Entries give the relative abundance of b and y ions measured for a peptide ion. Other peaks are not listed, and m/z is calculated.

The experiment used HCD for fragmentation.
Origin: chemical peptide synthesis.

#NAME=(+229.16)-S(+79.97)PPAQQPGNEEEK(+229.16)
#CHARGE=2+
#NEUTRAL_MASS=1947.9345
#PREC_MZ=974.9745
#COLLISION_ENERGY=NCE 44
Ion m/z	norm. int.	assignment
376.276	0.840	y1
397.169	0.780	b1
505.318	0.500	y2
516.264	0.040	y7 2+
634.361	0.350	y3
763.404	0.160	y4
776.894	0.070	y12 2+
790.370	0.030	b5
877.446	0.140	y5
934.468	0.180	y6
1031.521	1.000	y7
1159.579	0.040	y8
1287.638	0.030	y9
1358.675	0.040	y10
1455.728	0.040	y11
1552.781	0.040	y12

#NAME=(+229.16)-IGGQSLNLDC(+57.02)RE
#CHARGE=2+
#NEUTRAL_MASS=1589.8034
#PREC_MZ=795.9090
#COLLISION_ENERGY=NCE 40
Ion m/z	norm. int.	assignment
148.060	0.020	y1
304.162	0.050	y2
343.254	0.170	b1
400.276	0.100	b2
457.297	0.100	b3
464.192	1.000	y3
579.219	0.050	y4
585.356	0.190	b4
672.388	0.240	b5
692.303	0.030	y5
785.472	0.090	b6
806.346	0.030	y6
899.515	0.170	b7
919.430	0.020	y7
1006.462	0.030	y8
1012.599	0.020	b8
1127.626	0.080	b9
1191.542	0.020	y10
1248.564	0.090	y11

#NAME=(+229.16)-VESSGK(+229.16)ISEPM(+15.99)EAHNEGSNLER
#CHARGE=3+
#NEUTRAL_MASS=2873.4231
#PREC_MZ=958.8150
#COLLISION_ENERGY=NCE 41
Ion m/z	norm. int.	assignment
175.119	1.000	y1
304.162	0.110	y2
329.239	0.610	b1
417.246	0.110	y3
458.281	0.570	b2
523.816	0.670	b6 2+
528.247	0.120	y9 2+
531.289	0.150	y4
545.313	0.210	b3
580.358	0.220	b7 2+
623.874	0.410	b8 2+
632.345	0.140	b4
675.342	0.690	y6
688.395	0.780	b9 2+
689.367	0.120	b5
736.922	0.150	b10 2+
804.385	0.380	y7
910.479	0.090	b13 2+
918.428	0.580	y8
1055.486	0.340	y9
1126.524	0.440	y10
1255.566	0.220	y11

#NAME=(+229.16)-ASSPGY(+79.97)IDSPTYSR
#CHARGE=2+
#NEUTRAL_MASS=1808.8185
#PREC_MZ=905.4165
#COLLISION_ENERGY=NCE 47
Ion m/z	norm. int.	assignment
175.119	0.730	y1
262.151	0.280	y2
301.207	0.960	b1
388.239	0.800	b2
413.190	0.040	y7 2+
425.214	0.160	y3
475.271	0.650	b3
526.262	0.060	y4
623.315	0.290	y5
629.346	0.510	b5
710.347	1.000	y6
825.374	0.050	y7
872.375	0.160	b6
938.458	0.020	y8
1100.486	0.030	b8

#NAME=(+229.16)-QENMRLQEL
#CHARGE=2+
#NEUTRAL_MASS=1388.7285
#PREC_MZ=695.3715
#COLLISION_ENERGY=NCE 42
Ion m/z	norm. int.	assignment
132.102	0.210	y1
358.229	0.570	b1
389.203	0.050	y3
444.732	0.380	b5 2+
487.271	0.580	b2
501.274	0.040	b6 2+
565.303	0.130	b7 2+
601.314	1.000	b3
629.824	0.090	b8 2+
658.388	0.050	y5
732.355	0.370	b4
789.429	0.110	y6
903.472	0.200	y7
1032.514	0.170	y8